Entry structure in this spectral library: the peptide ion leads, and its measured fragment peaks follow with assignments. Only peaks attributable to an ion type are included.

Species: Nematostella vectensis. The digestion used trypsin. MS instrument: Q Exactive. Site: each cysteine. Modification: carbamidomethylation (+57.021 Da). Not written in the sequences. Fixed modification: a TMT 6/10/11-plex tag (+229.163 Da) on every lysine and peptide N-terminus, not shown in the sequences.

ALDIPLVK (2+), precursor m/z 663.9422
230.170	97	whole tag
273.212	11	a1
301.206	27	b1
310.212	2	int. PLV
376.275	52	y1
386.298	5	a2
414.290	10	b2
457.335	3	y2-H2O
475.343	13	y2
529.317	100	b3
588.431	4	y3
642.400	27	b4
685.479	50	y4
798.564	12	y5
852.545	5	b6
Assignment confidence: confident

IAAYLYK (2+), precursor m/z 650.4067
136.075	6	immonium Y
230.169	100	whole tag
235.106	1	int. AY
277.153	1	int. YL
306.143	5	int. AAY
315.257	30	a1
343.252	37	b1
348.190	1	int. AYL
376.274	29	y1
386.294	5	a2
414.289	30	b2
419.227	3	int. AAYL
457.331	4	a3
485.326	33	b3
539.336	32	y2
620.393	7	a4
641.399	2	p-H2O 2+
648.388	32	b4
652.419	20	y3
733.476	3	a5
761.471	25	b5
815.481	19	y4
886.518	19	y5
896.538	2	a6
924.534	9	b6
957.556	36	y6
Assignment confidence: confident

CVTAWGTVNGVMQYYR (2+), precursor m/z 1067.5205
104.053	10	immonium M
112.087	4	immonium R-NH3
136.075	19	immonium Y
158.092	10	y1-NH3
175.118	48	y1
230.169	100	whole tag
271.139	7	int. VNG
321.154	6	y2-NH3
338.181	8	y2
362.204	34	a1
390.199	84	b1
423.167	6	int. MQY
461.273	18	a2
484.218	6	y3-NH3
489.268	28	b2
562.320	5	a3
572.304	4	b3-H2O
590.313	49	b3
629.303	8	y4
643.342	9	b4-H2O
661.351	41	b4
760.342	7	y5
819.436	11	a5
847.433	19	b5
904.452	9	b6
1005.499	10	b7
1030.469	9	y8
1129.550	5	y9
1230.592	7	y10
1275.632	6	b10
1276.639	7	b10 13C
1287.603	27	y11
1473.685	12	y12
1544.710	15	y13
1645.768	13	y14
Assignment confidence: confident